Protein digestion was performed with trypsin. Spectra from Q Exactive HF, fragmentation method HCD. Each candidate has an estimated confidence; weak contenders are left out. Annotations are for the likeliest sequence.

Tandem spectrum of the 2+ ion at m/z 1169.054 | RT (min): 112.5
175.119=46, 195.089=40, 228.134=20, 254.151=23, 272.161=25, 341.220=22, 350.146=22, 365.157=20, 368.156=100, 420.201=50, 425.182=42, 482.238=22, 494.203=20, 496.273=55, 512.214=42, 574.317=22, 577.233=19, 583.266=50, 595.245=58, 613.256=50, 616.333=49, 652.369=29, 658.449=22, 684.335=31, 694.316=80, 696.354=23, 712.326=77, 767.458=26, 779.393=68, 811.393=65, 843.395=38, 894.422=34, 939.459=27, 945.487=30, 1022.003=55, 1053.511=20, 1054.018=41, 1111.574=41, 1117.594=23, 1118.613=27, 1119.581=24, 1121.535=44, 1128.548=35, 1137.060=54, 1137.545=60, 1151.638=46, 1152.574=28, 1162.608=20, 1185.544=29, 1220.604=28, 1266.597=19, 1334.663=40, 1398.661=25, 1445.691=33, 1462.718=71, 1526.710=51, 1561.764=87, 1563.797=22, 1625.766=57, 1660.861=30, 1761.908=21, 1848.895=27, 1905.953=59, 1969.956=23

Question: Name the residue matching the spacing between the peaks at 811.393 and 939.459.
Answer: Gap of 128.066 observed, consistent with residue mass 128.059 for glutamine (Q).

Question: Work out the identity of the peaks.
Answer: y1+ +R at 175.119; y4+ +GGM at 420.201; y5+ +Y at 583.266; y6+ +I at 696.354; y7+ +M[+15.9949] at 843.395; y10+ +NID at 1185.544; y12+ +NV at 1398.661; y13+ +Q at 1526.710; y14+ +V at 1625.766; y18+ at 1969.956; y19++ +H at 1054.018; b3+ +TEH at 368.156; b4+ +G at 425.182; b5+ +S at 512.214; b6+ +T at 613.256; b7+ +V at 712.326; b8+ +V at 811.393; b9+ +Q at 939.459; b10+ +N at 1053.511; b11+ +V at 1152.574; b12+ +N at 1266.597; y7-CH4SO+ at 779.393; y8-CH4SO+ at 894.422; y12-CH4SO+ at 1334.663; y13-CH4SO+ at 1462.718; y15-CH4SO+ at 1660.861; y16-CH4SO+ at 1761.908; y18-CH4SO+ at 1905.953; b3-H2O+ at 350.146; b5-H2O+ at 494.203; b6-H2O+ at 595.245; b7-H2O+ at 694.316; a7+ at 684.335; parent-CH4SO++ at 1137.060; internal-HG at 195.089; internal-VQ at 228.134

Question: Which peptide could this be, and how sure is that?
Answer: TEHGSTVVQNVNIDM[+15.9949]IYGGMR
Conf.: 0.99
Close rivals: nothing close

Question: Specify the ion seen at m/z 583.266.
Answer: The identity of the m/z 583.266 peak is y5+: the last 5 residues (YGGMR), charge 1+.